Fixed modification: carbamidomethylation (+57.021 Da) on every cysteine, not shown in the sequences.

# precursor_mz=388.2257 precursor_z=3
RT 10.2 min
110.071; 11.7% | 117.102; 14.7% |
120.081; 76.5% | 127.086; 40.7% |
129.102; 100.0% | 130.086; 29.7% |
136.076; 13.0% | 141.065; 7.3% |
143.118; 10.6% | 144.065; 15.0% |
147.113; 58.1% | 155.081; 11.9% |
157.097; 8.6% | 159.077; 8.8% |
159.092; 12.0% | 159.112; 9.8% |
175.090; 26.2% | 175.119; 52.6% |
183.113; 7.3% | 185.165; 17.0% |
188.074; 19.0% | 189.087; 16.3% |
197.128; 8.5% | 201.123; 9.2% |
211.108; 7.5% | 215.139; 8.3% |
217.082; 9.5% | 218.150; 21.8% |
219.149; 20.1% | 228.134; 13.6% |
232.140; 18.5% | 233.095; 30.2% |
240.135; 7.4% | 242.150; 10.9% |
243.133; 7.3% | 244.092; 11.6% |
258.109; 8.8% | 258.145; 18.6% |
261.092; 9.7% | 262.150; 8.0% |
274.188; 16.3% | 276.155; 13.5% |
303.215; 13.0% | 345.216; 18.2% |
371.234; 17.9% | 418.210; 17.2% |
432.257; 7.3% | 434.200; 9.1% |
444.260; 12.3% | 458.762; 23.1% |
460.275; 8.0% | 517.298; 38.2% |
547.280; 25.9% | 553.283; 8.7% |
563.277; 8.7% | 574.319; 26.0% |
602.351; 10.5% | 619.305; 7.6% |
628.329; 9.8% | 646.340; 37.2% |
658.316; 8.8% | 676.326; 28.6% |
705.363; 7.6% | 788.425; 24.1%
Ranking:
1) FVKGEGLEKR | 99%
Monoisotopic mass: 1161.6506 Da
Explained intensity: 19%
Cleavages seen: 6 of 9
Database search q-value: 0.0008
Order not fixed by the main ion series: F1-V2, G6-E8
Marked peaks: 175.119: y1 | 303.215: y2 | 602.351: y5 | 788.425: y7 | 458.762: y8²⁺ | 432.257: b4 | 219.149: a2 | 120.081: immonium F

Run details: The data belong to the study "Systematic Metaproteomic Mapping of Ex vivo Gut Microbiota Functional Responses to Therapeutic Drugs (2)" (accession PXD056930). Sample conditions: organism: human gut metagenome; material: feces (ex vivo cultured gut microbiota). Peptides were produced with trypsin as the protease. Instrument: Orbitrap Exploris 480, HCD.